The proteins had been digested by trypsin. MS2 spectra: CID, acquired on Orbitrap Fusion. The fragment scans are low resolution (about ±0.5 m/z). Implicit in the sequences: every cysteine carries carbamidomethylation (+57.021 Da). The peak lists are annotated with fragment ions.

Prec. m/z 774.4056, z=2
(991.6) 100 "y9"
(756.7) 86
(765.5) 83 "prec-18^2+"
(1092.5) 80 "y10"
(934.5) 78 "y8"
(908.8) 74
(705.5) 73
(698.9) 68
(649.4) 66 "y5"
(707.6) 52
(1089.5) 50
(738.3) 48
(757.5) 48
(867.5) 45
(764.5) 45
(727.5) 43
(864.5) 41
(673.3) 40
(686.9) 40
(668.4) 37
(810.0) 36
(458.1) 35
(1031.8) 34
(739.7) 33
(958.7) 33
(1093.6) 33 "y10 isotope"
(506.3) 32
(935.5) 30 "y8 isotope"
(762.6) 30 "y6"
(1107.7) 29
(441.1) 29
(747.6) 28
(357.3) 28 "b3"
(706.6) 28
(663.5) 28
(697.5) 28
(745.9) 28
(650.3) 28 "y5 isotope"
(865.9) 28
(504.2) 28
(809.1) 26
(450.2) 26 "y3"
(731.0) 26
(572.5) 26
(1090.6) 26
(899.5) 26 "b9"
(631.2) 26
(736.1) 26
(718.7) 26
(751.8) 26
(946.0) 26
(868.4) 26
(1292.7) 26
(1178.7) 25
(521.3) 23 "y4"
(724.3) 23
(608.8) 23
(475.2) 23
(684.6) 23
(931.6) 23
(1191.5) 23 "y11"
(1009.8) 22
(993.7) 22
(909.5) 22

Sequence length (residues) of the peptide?
14 residues in total.

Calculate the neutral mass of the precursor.
By the relation M = (m/z − 1.00728) × 2, M is 1546.797 Da.

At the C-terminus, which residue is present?
Residue: arginine (R).

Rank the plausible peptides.
1) LNEVTGGDIQAFQR (high)